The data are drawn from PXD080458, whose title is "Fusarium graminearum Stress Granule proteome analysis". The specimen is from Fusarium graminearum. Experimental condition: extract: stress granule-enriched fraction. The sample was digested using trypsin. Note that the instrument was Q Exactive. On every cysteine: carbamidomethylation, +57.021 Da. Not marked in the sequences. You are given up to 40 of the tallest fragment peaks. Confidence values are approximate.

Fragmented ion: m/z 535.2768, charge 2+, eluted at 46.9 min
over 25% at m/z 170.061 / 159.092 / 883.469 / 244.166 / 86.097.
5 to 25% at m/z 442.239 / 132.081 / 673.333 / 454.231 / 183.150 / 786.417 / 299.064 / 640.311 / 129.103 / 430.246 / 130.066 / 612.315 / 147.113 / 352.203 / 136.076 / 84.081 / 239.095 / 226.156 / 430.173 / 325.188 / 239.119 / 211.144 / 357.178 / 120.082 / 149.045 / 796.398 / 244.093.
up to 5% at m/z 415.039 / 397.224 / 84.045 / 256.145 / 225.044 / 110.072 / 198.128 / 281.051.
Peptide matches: {"WPINEWPK": "99%"}
Modifications: none; Formula: C53H72N12O12; Precursor error: -0.2 ppm; Backbone bonds with an ion: 6 of 7; Source protein: Methyltransferase (FUG_LOCUS452750, A0A2H3G7K7); Position in protein: 254-261; Order not shown by the fragments: N4-E5
Peak identities: 147.113 y1, 244.166 y2, 430.246 y3, 673.333 y5, 786.417 y6, 883.469 y7, 442.239 y7^2, 397.224 b3, 640.311 b5, 129.103 y1-18, 226.156 y2-18, 256.145 a2, 612.315 a5, 183.150 int(PI-28), 211.144 int(PI), 244.093 int(NE), 325.188 int(PIN), 357.178 int(INE), 430.173 int(NEW), 454.231 int(PINE), 84.045 E-18 immonium, 84.081 K-17 immonium, 86.097 L/I immonium, 159.092 W immonium